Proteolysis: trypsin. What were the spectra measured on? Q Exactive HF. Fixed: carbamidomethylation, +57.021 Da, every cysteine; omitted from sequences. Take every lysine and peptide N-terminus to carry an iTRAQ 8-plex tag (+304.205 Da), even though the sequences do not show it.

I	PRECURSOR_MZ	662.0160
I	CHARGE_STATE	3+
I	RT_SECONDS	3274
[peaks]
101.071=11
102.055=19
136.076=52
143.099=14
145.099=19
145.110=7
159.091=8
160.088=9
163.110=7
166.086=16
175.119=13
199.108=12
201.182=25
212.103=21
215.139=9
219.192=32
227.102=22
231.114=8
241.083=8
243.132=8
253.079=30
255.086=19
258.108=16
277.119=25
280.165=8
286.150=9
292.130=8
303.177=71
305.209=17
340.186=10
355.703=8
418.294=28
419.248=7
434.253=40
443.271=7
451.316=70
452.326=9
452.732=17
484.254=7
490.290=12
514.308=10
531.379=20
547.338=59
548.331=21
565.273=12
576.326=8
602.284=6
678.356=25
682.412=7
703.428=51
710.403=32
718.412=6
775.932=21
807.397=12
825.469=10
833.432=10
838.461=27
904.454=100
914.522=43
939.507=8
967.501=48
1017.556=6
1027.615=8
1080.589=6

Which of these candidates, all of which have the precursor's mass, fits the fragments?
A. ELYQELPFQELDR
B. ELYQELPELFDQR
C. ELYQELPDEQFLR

ELYQELPELFDQR, labeled B.

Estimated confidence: 99%
Matched peaks:
* 175.119 = y1
* 303.177 = y2
* 565.273 = y4
* 678.356 = y5
* 807.397 = y6
* 904.454 = y7
* 452.732 = y7^2
* 434.253 = b1
* 547.338 = b2
* 710.403 = b3
* 838.461 = b4
* 967.501 = b5
* 1080.589 = b6
* 286.150 = y2-NH3
* 682.412 = a3
* 939.507 = a5
* 199.108 = internal-PE-CO
* 215.139 = internal-EL-CO
* 227.102 = internal-PE
* 243.132 = internal-EL
* 258.108 = internal-QE
* 292.130 = internal-YQ
* 340.186 = internal-ELP
* 602.284 = internal-PELFD
* 101.071 = Imm-Q
* 102.055 = Imm-E
* 136.076 = Imm-Y